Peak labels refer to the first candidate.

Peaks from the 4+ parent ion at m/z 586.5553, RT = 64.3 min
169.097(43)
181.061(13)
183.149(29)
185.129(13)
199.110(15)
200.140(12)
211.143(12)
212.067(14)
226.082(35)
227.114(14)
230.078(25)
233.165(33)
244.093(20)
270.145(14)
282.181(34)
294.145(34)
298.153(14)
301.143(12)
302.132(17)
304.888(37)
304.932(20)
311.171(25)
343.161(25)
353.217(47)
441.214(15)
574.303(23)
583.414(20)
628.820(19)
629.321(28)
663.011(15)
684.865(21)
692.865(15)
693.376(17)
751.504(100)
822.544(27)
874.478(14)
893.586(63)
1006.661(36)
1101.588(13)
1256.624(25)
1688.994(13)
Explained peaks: 227.11 is y(2) | 298.15 is y(3) | 574.30 is y(5) | 1256.62 is y(11) | 628.82 is y(11)(2+) | 692.87 is y(12)(2+) | 663.01 is y(17)(3+) | 244.09 is b(2) | 226.08 is b(2)-H2O | 629.32 is y(11)(2+) isotope
Best candidate: ENIFLDNLKPEEAQKYLAAH (confidence 90%)
Calculated monoisotopic mass: 2342.1907 Da; Mass error: +0.6 ppm; Share of listed intensity explained: 20%; Cleavages seen: 7 of 19; Source protein: Cuticle protein 6 (HERILL_LOCUS6001, A0A7R8ULE0); Protein positions: 19-38; Protein's organism: Hermetia illucens; Measured neutral mass: 2342.192 Da

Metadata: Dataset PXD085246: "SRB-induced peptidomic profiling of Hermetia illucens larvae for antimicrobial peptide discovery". The sample originates from Hermetia illucens. Enzyme: none (no digestion step). For these measurements the instrument was Q Exactive HF-X and fragmentation was done by HCD.